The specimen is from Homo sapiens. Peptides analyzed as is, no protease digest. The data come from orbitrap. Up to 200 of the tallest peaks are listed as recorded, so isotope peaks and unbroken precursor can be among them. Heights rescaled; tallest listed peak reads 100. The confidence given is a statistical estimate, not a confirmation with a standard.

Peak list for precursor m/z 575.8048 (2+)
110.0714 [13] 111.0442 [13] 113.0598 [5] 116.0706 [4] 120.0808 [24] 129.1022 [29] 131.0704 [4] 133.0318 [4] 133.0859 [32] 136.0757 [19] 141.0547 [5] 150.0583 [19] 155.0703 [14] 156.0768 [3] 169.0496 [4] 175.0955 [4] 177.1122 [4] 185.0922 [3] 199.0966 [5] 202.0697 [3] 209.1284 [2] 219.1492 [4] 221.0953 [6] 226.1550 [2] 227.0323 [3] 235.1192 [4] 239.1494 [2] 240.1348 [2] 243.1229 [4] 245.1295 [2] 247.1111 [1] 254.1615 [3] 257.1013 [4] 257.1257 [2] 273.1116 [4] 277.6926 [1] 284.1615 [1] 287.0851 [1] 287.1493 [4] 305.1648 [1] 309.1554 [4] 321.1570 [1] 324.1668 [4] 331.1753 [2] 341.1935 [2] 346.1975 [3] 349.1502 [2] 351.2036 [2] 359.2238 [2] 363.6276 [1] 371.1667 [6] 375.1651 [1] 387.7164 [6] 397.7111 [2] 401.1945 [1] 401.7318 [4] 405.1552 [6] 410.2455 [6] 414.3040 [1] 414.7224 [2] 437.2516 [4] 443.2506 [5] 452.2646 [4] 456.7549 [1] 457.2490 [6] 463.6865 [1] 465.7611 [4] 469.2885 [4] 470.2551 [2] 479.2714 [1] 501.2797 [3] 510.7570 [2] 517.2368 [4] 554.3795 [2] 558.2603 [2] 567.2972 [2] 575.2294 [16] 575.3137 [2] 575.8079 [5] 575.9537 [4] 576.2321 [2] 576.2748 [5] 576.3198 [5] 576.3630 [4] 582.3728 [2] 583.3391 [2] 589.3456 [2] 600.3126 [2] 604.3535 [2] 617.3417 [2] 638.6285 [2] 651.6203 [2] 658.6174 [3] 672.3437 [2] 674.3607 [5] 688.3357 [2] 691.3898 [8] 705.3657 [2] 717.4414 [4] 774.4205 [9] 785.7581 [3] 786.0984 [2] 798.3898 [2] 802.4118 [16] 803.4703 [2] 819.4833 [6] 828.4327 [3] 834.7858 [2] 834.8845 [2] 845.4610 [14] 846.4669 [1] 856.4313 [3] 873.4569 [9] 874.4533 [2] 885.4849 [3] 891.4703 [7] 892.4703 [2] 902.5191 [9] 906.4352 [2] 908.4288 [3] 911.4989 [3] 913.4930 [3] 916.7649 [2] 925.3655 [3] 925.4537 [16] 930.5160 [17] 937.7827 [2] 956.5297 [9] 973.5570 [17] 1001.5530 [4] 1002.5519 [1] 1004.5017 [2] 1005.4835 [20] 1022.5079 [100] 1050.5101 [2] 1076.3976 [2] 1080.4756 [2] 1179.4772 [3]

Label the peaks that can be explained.
150.06 y1 +M, 221.10 y2 +A, 349.15 y3 +Q, 925.45 y8, 1022.51 y9 +P, 226.16 b2 +KP, 469.29 b4 +SR, 582.37 b5 +I, 401.73 b7^2 +YG, 930.52 b8 +Q, 465.76 b8^2, 1001.55 b9 +A, 501.28 b9^2, 908.43 y8-NH3, 1004.50 y9-H2O, 1005.48 y9-NH3, 209.13 b2-NH3, 452.26 b4-NH3, 913.49 b8-NH3, 456.75 b8-H2O^2, 457.25 b8-NH3^2, 554.38 a5, 902.52 a8, 973.56 a9, 567.30 p-NH3^2, 575.81 p^2, 257.13 internal GQA, 341.19 internal PSR, 617.34 internal PSRIY, 674.36 internal PSRIYG, 136.08 Y immonium, 1002.55 b9 M+1

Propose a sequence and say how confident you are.
KPSRIYGQAM (prob. 0.99)

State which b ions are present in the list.
b2, b4, b5, b7, b8 and b9.

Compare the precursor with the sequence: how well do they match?
Theoretical m/z 575.8055; mass error -1.2 ppm.

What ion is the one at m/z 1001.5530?
The peak at m/z 1001.5530 belongs to b9, i.e. the first 9 residues (KPSRIYGQA), charge 1+.